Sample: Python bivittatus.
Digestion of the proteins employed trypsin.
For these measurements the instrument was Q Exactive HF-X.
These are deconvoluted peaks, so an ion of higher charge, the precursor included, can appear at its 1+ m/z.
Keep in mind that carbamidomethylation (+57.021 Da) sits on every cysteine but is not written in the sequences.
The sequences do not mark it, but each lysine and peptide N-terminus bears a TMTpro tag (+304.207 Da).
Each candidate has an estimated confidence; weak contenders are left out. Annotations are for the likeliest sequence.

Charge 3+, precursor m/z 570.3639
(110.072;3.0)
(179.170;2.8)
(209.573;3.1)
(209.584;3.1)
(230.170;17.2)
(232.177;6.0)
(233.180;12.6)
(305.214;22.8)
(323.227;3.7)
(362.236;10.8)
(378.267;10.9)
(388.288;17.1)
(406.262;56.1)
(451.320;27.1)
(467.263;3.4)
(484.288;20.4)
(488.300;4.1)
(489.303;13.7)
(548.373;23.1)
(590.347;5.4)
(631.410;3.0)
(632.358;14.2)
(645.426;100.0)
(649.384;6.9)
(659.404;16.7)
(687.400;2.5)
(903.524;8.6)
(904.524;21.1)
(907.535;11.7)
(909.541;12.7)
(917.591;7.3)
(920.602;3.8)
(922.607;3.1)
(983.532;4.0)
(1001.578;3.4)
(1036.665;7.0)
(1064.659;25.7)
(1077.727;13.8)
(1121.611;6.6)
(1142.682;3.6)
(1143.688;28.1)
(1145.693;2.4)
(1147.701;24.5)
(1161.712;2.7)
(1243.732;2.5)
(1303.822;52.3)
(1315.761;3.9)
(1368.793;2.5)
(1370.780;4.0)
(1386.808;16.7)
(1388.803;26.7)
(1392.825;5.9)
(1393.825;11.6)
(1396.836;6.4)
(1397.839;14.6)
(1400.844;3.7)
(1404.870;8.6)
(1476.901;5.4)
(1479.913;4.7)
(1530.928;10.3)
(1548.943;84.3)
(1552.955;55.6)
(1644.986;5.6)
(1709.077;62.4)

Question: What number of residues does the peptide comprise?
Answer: Its length is 7 residues.

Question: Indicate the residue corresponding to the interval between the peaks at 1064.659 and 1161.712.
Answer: Measured gap 97.053 versus residue mass 97.053: a match to proline (P).

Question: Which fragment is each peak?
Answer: y_1 451.32 | y_2 548.37 | y_3 645.43 | y_4 1077.73 | y_6 1303.82 | b_1 406.26 | b_3 632.36 | b_4 1064.66 | b_5 1161.71 | a_1 378.27 | a_4 1036.67 | precursor 1709.08 | int PEK 659.40 | whole tag 305.21

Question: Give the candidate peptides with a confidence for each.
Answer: TPEKPPK
P(correct): 98%

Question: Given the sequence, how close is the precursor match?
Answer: The computed m/z is 570.3641; the error is therefore -0.4 ppm.

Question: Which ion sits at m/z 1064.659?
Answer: At m/z 1064.659 the ion is b_4, which denotes the first 4 residues (TPEK), charge 1+.

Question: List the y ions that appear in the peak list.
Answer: y1, y2, y3, y4 and y6.

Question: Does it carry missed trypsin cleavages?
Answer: It has none.